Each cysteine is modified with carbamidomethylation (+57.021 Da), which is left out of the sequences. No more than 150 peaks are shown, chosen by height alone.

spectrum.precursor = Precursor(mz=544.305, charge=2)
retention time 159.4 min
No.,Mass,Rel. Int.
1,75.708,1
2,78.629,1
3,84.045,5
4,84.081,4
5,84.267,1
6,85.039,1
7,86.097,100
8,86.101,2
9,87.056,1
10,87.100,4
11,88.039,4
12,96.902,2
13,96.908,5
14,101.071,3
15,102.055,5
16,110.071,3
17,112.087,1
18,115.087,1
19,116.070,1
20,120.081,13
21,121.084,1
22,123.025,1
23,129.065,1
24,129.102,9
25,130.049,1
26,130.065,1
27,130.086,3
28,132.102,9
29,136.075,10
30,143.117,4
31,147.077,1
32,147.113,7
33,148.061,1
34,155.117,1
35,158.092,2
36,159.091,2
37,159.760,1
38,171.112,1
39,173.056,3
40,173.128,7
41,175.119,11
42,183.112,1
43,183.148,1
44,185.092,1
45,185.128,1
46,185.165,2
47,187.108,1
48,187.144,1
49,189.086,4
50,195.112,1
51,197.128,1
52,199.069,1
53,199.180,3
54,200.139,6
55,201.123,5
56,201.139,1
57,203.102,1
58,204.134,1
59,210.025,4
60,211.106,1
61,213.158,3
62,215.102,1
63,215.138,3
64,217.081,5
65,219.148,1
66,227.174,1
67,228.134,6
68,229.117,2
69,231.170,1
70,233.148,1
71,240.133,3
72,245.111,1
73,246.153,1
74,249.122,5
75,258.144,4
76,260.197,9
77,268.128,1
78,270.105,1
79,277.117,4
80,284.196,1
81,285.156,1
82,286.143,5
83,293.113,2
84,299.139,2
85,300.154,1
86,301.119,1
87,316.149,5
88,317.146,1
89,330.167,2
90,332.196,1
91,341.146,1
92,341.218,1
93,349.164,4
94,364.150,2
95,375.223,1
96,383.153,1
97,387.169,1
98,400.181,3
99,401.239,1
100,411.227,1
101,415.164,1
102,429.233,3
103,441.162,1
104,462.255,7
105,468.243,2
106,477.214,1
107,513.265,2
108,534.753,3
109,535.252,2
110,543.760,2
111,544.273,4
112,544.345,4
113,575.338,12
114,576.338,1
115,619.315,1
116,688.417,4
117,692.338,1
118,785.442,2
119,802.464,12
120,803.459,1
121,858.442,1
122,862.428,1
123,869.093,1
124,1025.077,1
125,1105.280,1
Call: DGINILSDLK
Chance of being right: 0.99
PTMs: none; Formula: C47H82N12O17; Monoisotopic mass: 1086.5921 Da; Bonds covered: 8 of 9; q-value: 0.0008; From protein: Chaperone protein DnaJ (dnaJ, A0A1U7JA80)
Peak annotations: 86.097 (immonium L/I), 575.338 (y5), 802.464 (y7), 260.197 (y2), 129.102 (y1-H2O), 147.113 (y1), 173.128 (internal LS-CO), 462.255 (y4), 228.134 (internal IN), 200.139 (internal IN-CO), 201.123 (internal LS), 286.143 (b3), 316.149 (internal LSD), 258.144 (a3), 688.417 (y6), 88.039 (a1), 87.100 (immonium L/I 13C), 143.117 (internal GI-CO), 84.081 (immonium K-NH3), 400.181 (b4), 199.180 (internal IL-CO), 429.233 (internal ILSD), 130.086 (y1-NH3), 173.056 (b2), 785.442 (y7-NH3), 513.265 (b5), 229.117 (internal DL), 171.112 (internal GI), 227.174 (internal IL), 183.112 (internal LS-H2O), 375.223 (y3), 268.128 (b3-H2O), 87.056 (immonium N), 341.218 (internal INI), 383.153 (b4-NH3), 285.156 (internal GIN), 576.338 (y5 13C)

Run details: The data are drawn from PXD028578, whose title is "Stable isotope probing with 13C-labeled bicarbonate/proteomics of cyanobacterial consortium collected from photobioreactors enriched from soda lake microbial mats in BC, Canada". Sample organism: Phormidium sp. OSCR. Cell pellets lysed in SDT buffer with bead beating and heating; FASP tryptic digestion; nanoLC on 50 cm PepMap C18 column, 260 min gradient, Q Exactive Plus Orbitrap; 13C/12C of peptides by Calis-p. Protein cleavage by trypsin. The fragments were produced by HCD.